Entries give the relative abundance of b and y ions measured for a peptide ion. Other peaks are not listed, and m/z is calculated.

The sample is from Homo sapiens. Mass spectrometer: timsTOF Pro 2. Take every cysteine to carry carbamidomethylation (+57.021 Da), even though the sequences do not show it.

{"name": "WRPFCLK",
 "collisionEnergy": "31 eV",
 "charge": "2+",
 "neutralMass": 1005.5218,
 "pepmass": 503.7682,
 "msms": [[260.1969, 3, "y2"], [343.1877, 28, "b2"], [420.2275, 29, "y3"], [440.2405, 20, "b3"], [567.2960, 24, "y4"], [587.3089, 100, "b4"], [664.3487, 57, "y5"], [747.3395, 57, "b5"], [820.4498, 18, "y6"], [860.4236, 34, "b6"]]}

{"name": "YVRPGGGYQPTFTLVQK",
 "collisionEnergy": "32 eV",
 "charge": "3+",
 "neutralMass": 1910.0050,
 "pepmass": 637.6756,
 "msms": [[263.1390, 24, "b2"], [344.1823, 23, "b7²⁺"], [374.2398, 20, "y3"], [419.2401, 35, "b3"], [425.7140, 30, "b8²⁺"], [467.2738, 37, "y8²⁺"], [487.3239, 24, "y4"], [489.7432, 45, "b9²⁺"], [538.2696, 18, "b10²⁺"], [573.3143, 3, "b5"], [588.3715, 22, "y5"], [630.3358, 22, "b6"], [687.3573, 24, "b7"], [712.8515, 17, "b13²⁺"], [735.4399, 37, "y6"], [746.8934, 16, "y14²⁺"], [769.3936, 35, "b14²⁺"], [824.9439, 24, "y15²⁺"], [836.4876, 25, "y7"], [850.4206, 35, "b8"], [933.5404, 100, "y8"], [978.4792, 56, "b9"], [1061.5990, 16, "y9"], [1176.5796, 12, "b11"]]}

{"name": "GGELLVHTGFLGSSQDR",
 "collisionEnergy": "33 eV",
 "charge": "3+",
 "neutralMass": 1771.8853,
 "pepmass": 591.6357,
 "msms": [[357.1768, 51, "b4"], [418.2045, 54, "y3"], [505.2365, 35, "y4"], [569.3293, 37, "b6"], [591.3193, 60, "b12²⁺"], [592.2686, 48, "y5"], [602.7889, 75, "y11²⁺"], [634.8353, 5, "b13²⁺"], [649.2900, 100, "y6"], [652.3231, 46, "y12²⁺"], [708.8651, 60, "y13²⁺"], [762.3741, 40, "y7"], [807.4359, 48, "b8"], [864.4574, 40, "b9"], [909.4424, 49, "y8"], [966.4639, 26, "y9"], [1011.5258, 14, "b10"], [1067.5116, 36, "y10"], [1181.6313, 35, "b12"], [1204.5706, 29, "y11"], [1303.6389, 26, "y12"]]}

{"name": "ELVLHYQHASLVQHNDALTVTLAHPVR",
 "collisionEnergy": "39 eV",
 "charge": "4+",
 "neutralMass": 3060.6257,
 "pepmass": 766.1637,
 "msms": [[342.2024, 36, "b3"], [371.2401, 71, "y3"], [508.2990, 47, "y4"], [510.7667, 65, "b8²⁺"], [579.3362, 75, "y5"], [646.8697, 89, "y12²⁺"], [692.4202, 62, "y6"], [695.8775, 68, "b12²⁺"], [759.9068, 50, "b13²⁺"], [772.4206, 100, "y14²⁺"], [793.4679, 56, "y7"], [885.4577, 61, "b15²⁺"], [986.0422, 69, "y18²⁺"], [993.5840, 47, "y9"], [1021.5607, 50, "y19²⁺"], [1178.5953, 16, "b10"], [1277.6743, 47, "b23²⁺"]]}

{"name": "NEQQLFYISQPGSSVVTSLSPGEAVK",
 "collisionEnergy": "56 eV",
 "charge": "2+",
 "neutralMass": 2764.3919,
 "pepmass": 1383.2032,
 "msms": [[372.1514, 64, "b3"], [600.3351, 61, "y6"], [613.2940, 100, "b5"], [687.3672, 52, "y7"], [760.3624, 63, "b6"], [1036.5098, 32, "b8"], [1087.5994, 69, "y11"], [1514.8060, 47, "y16"], [1579.7388, 9, "b14"]]}

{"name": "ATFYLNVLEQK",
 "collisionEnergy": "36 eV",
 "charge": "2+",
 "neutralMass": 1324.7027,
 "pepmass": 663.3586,
 "msms": [[275.1714, 31, "y2"], [404.2140, 15, "y3"], [483.2238, 27, "b4"], [517.2980, 46, "y4"], [596.3079, 30, "b5"], [616.3665, 26, "y5"], [730.4094, 25, "y6"], [809.4192, 15, "b7"], [843.4935, 100, "y7"], [922.5033, 18, "b8"], [1006.5568, 85, "y8"], [1153.6252, 69, "y9"]]}

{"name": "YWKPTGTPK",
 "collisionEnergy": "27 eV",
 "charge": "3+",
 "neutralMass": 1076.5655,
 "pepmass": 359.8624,
 "msms": [[244.1656, 46, "y2"], [288.1525, 47, "b4²⁺"], [345.2133, 24, "y3"], [402.2347, 38, "y4"], [503.2824, 62, "y5"], [600.3351, 100, "y6"], [728.4301, 26, "y7"]]}

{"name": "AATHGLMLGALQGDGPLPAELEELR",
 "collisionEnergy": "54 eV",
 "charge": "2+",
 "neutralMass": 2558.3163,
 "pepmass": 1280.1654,
 "msms": [[551.2936, 39, "b6"], [852.4396, 100, "b9"], [923.4767, 75, "b10"], [956.5048, 66, "y8"], [1393.6892, 73, "b15"]]}

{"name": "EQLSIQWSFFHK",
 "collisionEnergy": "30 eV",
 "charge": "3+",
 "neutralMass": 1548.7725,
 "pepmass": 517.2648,
 "msms": [[258.1085, 28, "b2"], [284.1717, 20, "y2"], [333.1739, 15, "y5²⁺"], [371.1925, 14, "b3"], [426.2136, 29, "y6²⁺"], [431.2401, 29, "y3"], [458.2245, 15, "b4"], [490.2429, 21, "y7²⁺"], [571.3086, 15, "b5"], [578.3085, 29, "y4"], [590.3009, 24, "y9²⁺"], [646.8430, 13, "y10²⁺"], [665.3406, 100, "y5"], [699.3672, 12, "b6"], [702.3408, 23, "b11²⁺"], [851.4199, 74, "y6"], [972.4785, 24, "b8"], [979.4785, 12, "y7"], [1092.5625, 17, "y8"], [1119.5470, 8, "b9"], [1179.5946, 13, "y9"]]}

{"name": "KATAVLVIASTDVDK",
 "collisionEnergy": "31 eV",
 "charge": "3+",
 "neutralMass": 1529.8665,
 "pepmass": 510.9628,
 "msms": [[301.1870, 53, "b3"], [372.2242, 47, "b4"], [471.2926, 58, "b5"], [476.2351, 7, "y4"], [577.2828, 49, "y5"], [584.3766, 100, "b6"], [664.3148, 46, "y6"], [683.4451, 88, "b7"], [735.3519, 35, "y7"], [848.4360, 79, "y8"], [947.5044, 41, "y9"]]}

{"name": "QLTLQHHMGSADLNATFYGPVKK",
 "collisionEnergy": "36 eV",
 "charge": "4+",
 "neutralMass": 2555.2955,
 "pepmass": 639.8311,
 "msms": [[242.1499, 68, "b2"], [275.2078, 40, "y2"], [343.1976, 41, "b3"], [471.3289, 47, "y4"], [528.3504, 100, "y5"], [660.3117, 85, "b12²⁺"], [691.4138, 94, "y6"], [716.8537, 62, "b13²⁺"], [773.8752, 65, "b14²⁺"], [784.4094, 87, "y15²⁺"], [838.4822, 31, "y7"], [858.4581, 23, "b7"], [939.5298, 27, "y8"], [1010.5670, 27, "y9"], [1124.6099, 30, "y10"], [1158.0837, 60, "y21²⁺"], [1546.7430, 39, "b14"]]}

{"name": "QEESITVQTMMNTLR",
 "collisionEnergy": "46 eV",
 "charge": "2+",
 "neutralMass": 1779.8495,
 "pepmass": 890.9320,
 "msms": [[258.1085, 77, "b2"], [387.1510, 45, "b3"], [389.2507, 52, "y3"], [474.1831, 36, "b4"], [503.2936, 43, "y4"], [587.2672, 72, "b5"], [634.3341, 71, "y5"], [765.3746, 65, "y6"], [787.3832, 68, "b7"], [866.4222, 76, "y7"], [994.4808, 100, "y8"], [1093.5493, 58, "y9"], [1147.5299, 50, "b10"], [1194.5969, 72, "y10"], [1307.6810, 37, "y11"], [1394.7130, 55, "y12"], [1652.7982, 17, "y14"]]}

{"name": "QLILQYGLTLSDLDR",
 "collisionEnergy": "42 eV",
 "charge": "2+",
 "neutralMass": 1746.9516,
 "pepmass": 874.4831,
 "msms": [[242.1499, 71, "b2"], [290.1459, 100, "y2"], [468.3181, 70, "b4"], [596.3766, 94, "b5"], [605.2889, 46, "y5"], [759.4399, 36, "b6"], [816.4614, 60, "b7"], [819.4207, 35, "y7"], [932.5048, 40, "y8"], [989.5262, 64, "y9"], [1152.5895, 84, "y10"], [1280.6481, 8, "y11"], [1393.7322, 31, "y12"]]}

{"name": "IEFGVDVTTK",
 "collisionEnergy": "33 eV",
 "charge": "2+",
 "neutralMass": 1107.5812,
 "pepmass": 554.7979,
 "msms": [[243.1339, 43, "b2"], [248.1605, 28, "y2"], [349.2082, 36, "y3"], [448.2766, 20, "y4"], [546.2922, 31, "b5"], [563.3035, 65, "y5"], [662.3719, 45, "y6"], [719.3934, 51, "y7"], [866.4618, 100, "y8"], [995.5044, 43, "y9"]]}